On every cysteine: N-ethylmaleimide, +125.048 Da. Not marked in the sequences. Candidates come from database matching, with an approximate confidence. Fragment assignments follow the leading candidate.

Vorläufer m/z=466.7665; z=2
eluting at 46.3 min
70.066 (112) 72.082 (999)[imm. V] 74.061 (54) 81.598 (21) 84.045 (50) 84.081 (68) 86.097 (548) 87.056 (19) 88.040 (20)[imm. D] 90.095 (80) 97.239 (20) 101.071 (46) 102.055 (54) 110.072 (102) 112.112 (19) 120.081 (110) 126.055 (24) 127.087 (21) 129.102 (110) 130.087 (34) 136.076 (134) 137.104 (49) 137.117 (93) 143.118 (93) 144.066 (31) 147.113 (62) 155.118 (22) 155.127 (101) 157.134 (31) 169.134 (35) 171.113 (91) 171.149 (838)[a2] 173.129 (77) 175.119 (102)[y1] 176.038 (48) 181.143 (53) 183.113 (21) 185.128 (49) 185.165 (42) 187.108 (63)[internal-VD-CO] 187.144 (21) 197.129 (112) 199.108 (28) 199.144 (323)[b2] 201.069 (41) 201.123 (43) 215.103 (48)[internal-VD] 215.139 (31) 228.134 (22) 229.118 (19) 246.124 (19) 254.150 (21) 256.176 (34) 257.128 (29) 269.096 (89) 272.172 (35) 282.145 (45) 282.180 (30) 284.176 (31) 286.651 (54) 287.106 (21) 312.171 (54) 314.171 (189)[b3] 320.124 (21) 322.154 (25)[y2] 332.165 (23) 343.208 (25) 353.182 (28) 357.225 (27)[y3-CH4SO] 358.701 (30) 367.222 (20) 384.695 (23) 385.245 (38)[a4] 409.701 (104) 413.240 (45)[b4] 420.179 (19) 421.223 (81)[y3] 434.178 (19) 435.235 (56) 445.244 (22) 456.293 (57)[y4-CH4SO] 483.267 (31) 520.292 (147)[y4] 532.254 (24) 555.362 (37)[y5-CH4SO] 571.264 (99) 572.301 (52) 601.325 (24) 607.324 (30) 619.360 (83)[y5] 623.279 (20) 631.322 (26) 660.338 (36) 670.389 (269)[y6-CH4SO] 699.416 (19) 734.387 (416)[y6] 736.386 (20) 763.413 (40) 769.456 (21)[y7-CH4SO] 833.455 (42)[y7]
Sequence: VVDVVVM[Oxidation]R, confident
Molecular formula: C40H73N11O12S; Monoisotopic mass: 931.5161 Da; Error: +2.5 ppm; Matched intensity: 48%; Protein match: Ribonucleoprotein RB97D (Rb97D, Q02926); Residues: 58-65; Neutral mass: 931.518 Da

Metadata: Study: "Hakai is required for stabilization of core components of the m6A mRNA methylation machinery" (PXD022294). The sample was obtained from Drosophila melanogaster. The sample: strain: S2R+; material: cells; silac mix: Hakai knockdown (heavy) vs lacZ control knockdown (light), forward. The protein sample was treated with trypsin for digestion. Tandem mass spectra were obtained on Q Exactive Plus by means of HCD fragmentation.